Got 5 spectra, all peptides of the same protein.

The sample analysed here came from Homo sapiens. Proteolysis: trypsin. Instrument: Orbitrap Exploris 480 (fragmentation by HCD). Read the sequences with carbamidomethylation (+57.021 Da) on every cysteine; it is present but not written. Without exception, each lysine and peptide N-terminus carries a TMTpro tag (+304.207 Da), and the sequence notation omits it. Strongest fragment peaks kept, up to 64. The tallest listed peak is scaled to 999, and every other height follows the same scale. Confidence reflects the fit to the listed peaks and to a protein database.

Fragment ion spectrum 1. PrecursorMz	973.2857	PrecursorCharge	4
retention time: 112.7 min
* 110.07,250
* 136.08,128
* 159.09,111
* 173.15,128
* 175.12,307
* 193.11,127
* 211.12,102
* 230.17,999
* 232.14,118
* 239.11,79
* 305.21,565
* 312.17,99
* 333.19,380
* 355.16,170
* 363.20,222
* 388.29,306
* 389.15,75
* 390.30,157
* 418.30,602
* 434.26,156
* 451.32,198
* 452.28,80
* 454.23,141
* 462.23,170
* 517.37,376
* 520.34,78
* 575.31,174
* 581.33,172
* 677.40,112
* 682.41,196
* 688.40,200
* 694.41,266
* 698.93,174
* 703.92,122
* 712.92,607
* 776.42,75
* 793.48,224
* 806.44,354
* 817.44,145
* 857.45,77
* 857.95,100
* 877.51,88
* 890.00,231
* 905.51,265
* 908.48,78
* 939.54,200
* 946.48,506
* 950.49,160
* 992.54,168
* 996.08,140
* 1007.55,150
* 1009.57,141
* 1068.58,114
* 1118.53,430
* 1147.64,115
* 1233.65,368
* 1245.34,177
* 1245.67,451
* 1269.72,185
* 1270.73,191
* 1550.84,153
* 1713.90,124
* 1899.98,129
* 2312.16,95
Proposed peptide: LVCEVSKPGAEVIWYKGDEEIIETGR (prob. 0.99)
Assigned peaks: 136.08 immonium Y, 159.09 immonium W, 175.12 y1, 232.14 y2, 305.21 tag ion, 333.19 y3, 355.16 internal-PGAE, 389.15 internal-VCE, 390.30 a1, 418.30 b1, 454.23 internal-PGAEV, 462.23 y4, 517.37 b2, 520.34 internal-SK, 575.31 y5, 677.40 b3, 688.40 y6, 703.92 b7-H2O^2, 712.92 b7^2, 806.44 b4, 817.44 y7, 857.45 y12^2, 857.95 y12^2 isotope, 877.51 a5, 890.00 b11^2, 905.51 b5, 939.54 b12^2, 946.48 y8, 950.49 y13^2, 992.54 b6, 996.08 b13^2, 1118.53 y10, 1233.65 y19^2, 1550.84 y11, 1713.90 y12, 1899.98 y13

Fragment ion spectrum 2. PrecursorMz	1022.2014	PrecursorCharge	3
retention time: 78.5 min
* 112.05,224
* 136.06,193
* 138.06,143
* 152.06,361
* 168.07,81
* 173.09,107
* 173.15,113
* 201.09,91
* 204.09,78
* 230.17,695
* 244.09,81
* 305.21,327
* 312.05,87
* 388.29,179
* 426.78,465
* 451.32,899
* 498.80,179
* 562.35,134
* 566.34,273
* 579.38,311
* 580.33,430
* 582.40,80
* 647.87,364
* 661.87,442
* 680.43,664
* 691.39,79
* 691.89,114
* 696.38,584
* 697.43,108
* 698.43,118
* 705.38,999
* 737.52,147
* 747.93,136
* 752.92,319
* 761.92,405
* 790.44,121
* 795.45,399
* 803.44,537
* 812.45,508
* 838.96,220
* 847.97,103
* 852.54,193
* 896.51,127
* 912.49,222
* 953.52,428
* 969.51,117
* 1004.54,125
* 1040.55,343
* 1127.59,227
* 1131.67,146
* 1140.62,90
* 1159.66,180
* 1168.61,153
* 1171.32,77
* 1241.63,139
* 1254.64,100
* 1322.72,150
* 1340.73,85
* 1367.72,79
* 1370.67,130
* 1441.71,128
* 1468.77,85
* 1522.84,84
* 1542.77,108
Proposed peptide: KDSGYYSLTAENSSGTDTQK (prob. 0.99)
Assigned peaks: 173.09 internal-TA, 201.09 internal-AE, 244.09 internal-EN, 305.21 tag ion, 426.78 b2^2, 451.32 y1, 498.80 b4^2, 562.35 y2-NH3, 579.38 y2, 580.33 b5^2, 661.87 b6^2, 680.43 y3, 696.38 b7-H2O^2, 705.38 b7^2, 737.52 b1, 752.92 b8-H2O^2, 761.92 b8^2, 795.45 y4, 803.44 b9-H2O^2, 812.45 b9^2, 838.96 b10-H2O^2, 847.97 b10^2, 852.54 b2, 896.51 y5, 912.49 b11^2, 953.52 y6, 969.51 b12^2, 1040.55 y7, 1127.59 y8, 1131.67 a5, 1159.66 b5, 1241.63 y9, 1322.72 b6, 1370.67 y10, 1441.71 y11, 1522.84 b8

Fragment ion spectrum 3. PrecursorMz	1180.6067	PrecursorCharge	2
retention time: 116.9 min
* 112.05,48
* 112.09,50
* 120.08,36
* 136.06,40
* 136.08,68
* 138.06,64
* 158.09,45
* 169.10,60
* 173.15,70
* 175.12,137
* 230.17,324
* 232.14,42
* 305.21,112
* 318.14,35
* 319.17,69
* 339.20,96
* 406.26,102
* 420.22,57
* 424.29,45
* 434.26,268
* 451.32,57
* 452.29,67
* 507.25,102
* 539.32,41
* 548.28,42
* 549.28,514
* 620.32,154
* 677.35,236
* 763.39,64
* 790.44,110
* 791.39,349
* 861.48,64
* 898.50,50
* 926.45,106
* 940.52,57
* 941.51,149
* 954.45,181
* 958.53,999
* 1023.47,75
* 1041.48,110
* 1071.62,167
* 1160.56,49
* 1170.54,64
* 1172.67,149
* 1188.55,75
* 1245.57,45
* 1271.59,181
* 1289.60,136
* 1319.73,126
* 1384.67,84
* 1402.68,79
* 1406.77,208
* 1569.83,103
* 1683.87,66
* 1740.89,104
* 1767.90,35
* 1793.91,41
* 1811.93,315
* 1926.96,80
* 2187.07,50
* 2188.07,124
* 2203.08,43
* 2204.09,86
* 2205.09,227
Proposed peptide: EDAGNYSFTIPALGLSTSGR (prob. 0.99)
Assigned peaks: 112.09 immonium R-NH3, 120.08 immonium F, 136.08 immonium Y, 158.09 y1-NH3, 169.10 internal-PA, 175.12 y1, 232.14 y2, 305.21 tag ion, 319.17 y3, 339.20 internal-PALG, 406.26 a1, 420.22 y4, 434.26 b1, 452.29 internal-PALGL, 507.25 y5, 539.32 internal-PALGLS, 549.28 b2, 620.32 b3, 763.39 a5, 790.44 y8, 791.39 b5, 861.48 y9, 926.45 a6, 940.52 y10-H2O, 941.51 y10-NH3, 954.45 b6, 958.53 y10, 1023.47 b7-H2O, 1041.48 b7, 1071.62 y11, 1160.56 a8, 1170.54 b8-H2O, 1172.67 y12, 1188.55 b8, 1271.59 b9-H2O, 1289.60 b9, 1319.73 y13, 1384.67 b10-H2O, 1402.68 b10, 1406.77 y14, 1569.83 y15, 1683.87 b13, 1793.91 y18-H2O, 1811.93 y18, 1926.96 y19

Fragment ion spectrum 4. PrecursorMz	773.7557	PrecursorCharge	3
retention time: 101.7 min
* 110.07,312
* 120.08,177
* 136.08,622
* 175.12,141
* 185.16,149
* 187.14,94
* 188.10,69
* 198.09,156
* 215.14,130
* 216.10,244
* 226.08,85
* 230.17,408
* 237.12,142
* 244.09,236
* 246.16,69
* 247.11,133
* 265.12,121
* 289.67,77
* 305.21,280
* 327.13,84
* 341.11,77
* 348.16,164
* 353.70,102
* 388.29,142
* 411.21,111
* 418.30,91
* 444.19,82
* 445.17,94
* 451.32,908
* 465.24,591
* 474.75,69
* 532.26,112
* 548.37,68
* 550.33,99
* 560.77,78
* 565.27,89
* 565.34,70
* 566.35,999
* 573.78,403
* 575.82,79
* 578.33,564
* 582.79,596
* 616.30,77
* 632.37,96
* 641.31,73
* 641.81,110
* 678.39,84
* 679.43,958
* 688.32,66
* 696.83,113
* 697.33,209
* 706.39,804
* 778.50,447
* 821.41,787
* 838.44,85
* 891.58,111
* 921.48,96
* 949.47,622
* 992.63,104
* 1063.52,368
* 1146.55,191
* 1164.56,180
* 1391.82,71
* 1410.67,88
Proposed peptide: CLQDQNTYTLVIDK (prob. 0.99)
Assigned peaks: 136.08 immonium Y, 187.14 internal-TL-CO, 188.10 internal-NT-CO, 198.09 internal-NT-H2O, 215.14 internal-TL, 216.10 internal-NT, 237.12 internal-TY-CO, 244.09 internal-QD, 247.11 internal-TY-H2O, 265.12 internal-TY, 305.21 tag ion, 451.32 y1, 465.24 b1, 550.33 a2, 566.35 y2, 578.33 b2, 678.39 a3, 679.43 y3, 706.39 b3, 778.50 y4, 821.41 b4, 891.58 y5, 921.48 a5, 949.47 b5, 992.63 y6, 1063.52 b6, 1146.55 b7-H2O, 1164.56 b7, 1410.67 b9-H2O

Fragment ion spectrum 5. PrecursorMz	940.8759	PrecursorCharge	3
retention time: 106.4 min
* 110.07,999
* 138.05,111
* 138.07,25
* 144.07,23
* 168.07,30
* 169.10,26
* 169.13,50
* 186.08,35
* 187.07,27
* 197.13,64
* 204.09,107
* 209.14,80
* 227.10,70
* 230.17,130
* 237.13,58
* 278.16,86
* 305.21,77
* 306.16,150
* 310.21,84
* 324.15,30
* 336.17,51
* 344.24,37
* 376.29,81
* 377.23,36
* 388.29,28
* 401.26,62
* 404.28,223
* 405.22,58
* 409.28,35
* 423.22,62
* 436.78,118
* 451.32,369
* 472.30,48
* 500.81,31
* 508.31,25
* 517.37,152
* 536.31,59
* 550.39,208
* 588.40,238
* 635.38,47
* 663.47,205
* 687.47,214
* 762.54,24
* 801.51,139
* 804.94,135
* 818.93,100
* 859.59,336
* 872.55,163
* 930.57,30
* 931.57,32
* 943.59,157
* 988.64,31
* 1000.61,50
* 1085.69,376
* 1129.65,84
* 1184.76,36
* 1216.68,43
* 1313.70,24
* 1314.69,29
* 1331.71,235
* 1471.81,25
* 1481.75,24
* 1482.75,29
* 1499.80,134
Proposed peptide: VLAVNAAGESDPAHVPEPVLVK (prob. 0.99)
Assigned peaks: 110.07 immonium H, 169.10 internal-PA, 169.13 internal-VP-CO, 187.07 internal-GE, 197.13 internal-VP, 209.14 internal-HV-CO, 227.10 internal-PE, 237.13 internal-HV, 305.21 tag ion, 306.16 internal-PAH, 310.21 internal-PVL, 324.15 internal-PEP, 376.29 a1, 404.28 b1, 405.22 internal-PAHV, 409.28 internal-PVLV, 423.22 internal-VPEP, 451.32 y1, 517.37 b2, 536.31 internal-PEPVL, 550.39 y2, 588.40 b3, 635.38 internal-PEPVLV, 663.47 y3, 687.47 b4, 762.54 y4, 801.51 b5, 818.93 b14^2, 859.59 y5, 872.55 b6, 943.59 b7, 988.64 y6, 1000.61 b8, 1085.69 y7, 1129.65 b9, 1184.76 y8, 1216.68 b10, 1313.70 b11-H2O, 1314.69 b11-NH3, 1331.71 b11, 1471.81 a13, 1499.80 b13

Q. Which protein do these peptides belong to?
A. Titin (TTN, Q8WZ42).